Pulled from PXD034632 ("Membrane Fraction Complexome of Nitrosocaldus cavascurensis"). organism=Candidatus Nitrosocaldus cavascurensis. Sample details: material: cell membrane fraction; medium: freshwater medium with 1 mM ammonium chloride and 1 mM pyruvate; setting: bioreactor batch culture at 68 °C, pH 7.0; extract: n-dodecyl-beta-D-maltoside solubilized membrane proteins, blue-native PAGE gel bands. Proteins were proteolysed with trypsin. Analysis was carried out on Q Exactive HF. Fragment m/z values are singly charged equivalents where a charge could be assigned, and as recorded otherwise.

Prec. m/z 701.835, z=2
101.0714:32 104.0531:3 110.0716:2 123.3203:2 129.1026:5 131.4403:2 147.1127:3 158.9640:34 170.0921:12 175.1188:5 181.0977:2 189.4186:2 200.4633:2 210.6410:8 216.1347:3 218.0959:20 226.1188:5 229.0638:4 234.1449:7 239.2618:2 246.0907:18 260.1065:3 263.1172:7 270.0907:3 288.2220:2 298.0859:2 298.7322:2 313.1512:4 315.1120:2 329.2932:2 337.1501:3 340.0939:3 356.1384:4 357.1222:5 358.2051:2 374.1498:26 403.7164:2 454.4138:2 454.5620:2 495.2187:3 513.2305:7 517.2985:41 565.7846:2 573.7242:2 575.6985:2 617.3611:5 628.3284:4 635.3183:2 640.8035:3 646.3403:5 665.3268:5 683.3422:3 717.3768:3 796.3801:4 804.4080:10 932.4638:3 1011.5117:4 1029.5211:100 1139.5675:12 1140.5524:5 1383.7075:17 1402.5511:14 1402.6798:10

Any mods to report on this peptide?
None.

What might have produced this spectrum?
NMQPQSAEPSVSK
Reliability: near certain

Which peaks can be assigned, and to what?
y10 (1029.5211), y5 (517.2985), immonium Q (101.0714), b3 (374.1498), a2 (218.0959), b2 (246.0907), y11-H2O (1139.5675), y8 (804.4080), y2 (234.1449), internal PQSAE (513.2305), b3-NH3 (357.1222), internal QP (226.1188), y6 (646.3403), y11-NH3 (1140.5524), y1-H2O (129.1026), b2-NH3 (229.0638), b3-H2O (356.1384), y6-H2O (628.3284), internal PQS (313.1512), y10-H2O (1011.5117), y1 (147.1127), immonium M (104.0531), y2-H2O (216.1347), internal MQ (260.1065), y9 (932.4638), y7 (717.3768)

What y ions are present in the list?
y1, y2, y5, y6, y7, y8, y9 and y10.